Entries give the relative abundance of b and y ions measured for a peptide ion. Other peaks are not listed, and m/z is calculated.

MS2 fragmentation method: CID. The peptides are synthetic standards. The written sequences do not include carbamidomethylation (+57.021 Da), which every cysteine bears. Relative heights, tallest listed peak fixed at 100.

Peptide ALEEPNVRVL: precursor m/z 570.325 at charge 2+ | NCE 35
185.128 12 b2
231.170 4 y2
314.171 11 b3
349.221 15 y6++
387.271 27 y3
413.743 1 y7++
443.214 42 b4
455.243 7 b8++
478.264 27 y8++
486.340 3 y4
504.777 39 b9++
534.806 4 y9++
540.266 2 b5
600.383 2 y5
654.309 1 b6
697.436 100 y6
753.378 13 b7
826.478 34 y7
909.479 9 b8
955.521 21 y8
1008.547 3 b9

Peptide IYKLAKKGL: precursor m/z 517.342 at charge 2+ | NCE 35
189.123 8 y2
258.679 4 y5++
259.670 7 b4++
277.155 16 b2
295.189 1 b5++
315.221 4 y6++
317.218 29 y3
359.237 4 b6++
379.268 73 y7++
405.250 11 b3
423.284 37 b7++
445.313 30 y4
451.795 56 b8++
460.800 100 y8++
589.371 16 b5
629.434 74 y6
717.466 23 b6
757.529 72 y7
845.561 12 b7
902.582 9 b8
920.593 9 y8

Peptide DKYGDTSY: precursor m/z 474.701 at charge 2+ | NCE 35
182.081 53 y1
244.129 25 b2
269.113 20 y2
370.161 30 y3
384.164 22 b7++
407.193 13 b3
417.187 4 y7++
464.214 13 b4
485.188 5 y4
542.209 13 y5
579.241 22 b5
680.289 17 b6
705.273 100 y6
767.321 80 b7

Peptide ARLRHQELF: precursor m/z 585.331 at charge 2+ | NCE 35
228.146 6 b2
249.169 3 b4++
279.170 6 y2
317.698 13 b5++
341.230 3 b3
381.728 8 b6++
408.213 3 y3
415.219 4 y6++
446.249 100 b7++
471.761 10 y7++
497.331 18 b4
502.791 39 b8++
536.271 6 y4
549.812 7 y8++
634.390 4 b5
673.330 21 y5
829.432 4 y6
942.516 15 y7

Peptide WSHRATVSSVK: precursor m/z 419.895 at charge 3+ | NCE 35
147.113 9 y1
274.119 14 b2
319.662 5 b5++
370.185 14 b6++
411.178 18 b3
492.783 95 y9++
506.752 9 b9++
519.314 9 y5
536.299 100 y10++
556.286 18 b10++
620.361 5 y6